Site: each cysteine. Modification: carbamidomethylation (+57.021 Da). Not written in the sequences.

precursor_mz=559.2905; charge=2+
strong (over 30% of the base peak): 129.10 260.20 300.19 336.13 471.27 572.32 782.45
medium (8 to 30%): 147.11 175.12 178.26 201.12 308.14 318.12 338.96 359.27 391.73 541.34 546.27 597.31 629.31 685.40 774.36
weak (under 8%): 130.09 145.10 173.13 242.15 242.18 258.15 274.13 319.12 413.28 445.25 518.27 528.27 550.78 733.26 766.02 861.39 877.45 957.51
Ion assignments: 175.12 = y1, 308.14 = a3, 318.12 = b3-H2O, 336.13 = b3, 391.73 = y7++, 471.27 = y4, 518.27 = a5, 546.27 = b5, 550.78 = precursor-NH3++, 572.32 = y5, 629.31 = b6-H2O, 685.40 = y6, 782.45 = y7
First choice: [Gln->pyro-Glu]-QSHPLTPAQR (0.99)
Modified residues: cyclisation to pyroglutamate on the N-terminus
Monoisotopic mass: 1116.5676 Da
Precursor mass error: -1.0 ppm
Matched intensity: 47%
Bonds covered: 5 of 9
Source protein: UDP-glucuronosyltransferase 3A1 (Ugt3a1, Q3UP75)
Species: Mus musculus
Observed mass: 1116.566 Da
Order not fixed by the main ion series: Q1-H3, P7-Q9

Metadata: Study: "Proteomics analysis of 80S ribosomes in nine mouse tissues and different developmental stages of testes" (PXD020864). The sample under study is from Mus musculus. The study profiles the protein composition of 80S monosomes purified from nine adult mouse tissues to look for tissue-specific ribosome heterogeneity. It also profiles testes at 1, 2, 3 and 4 weeks after birth to follow ribosome composition during testis development. The sample: material: kidney; time: adult; extract: 80S ribosome (monosome) proteins. Digestion protease: trypsin. The instrument in this experiment was Orbitrap Fusion Lumos; ions were fragmented by HCD.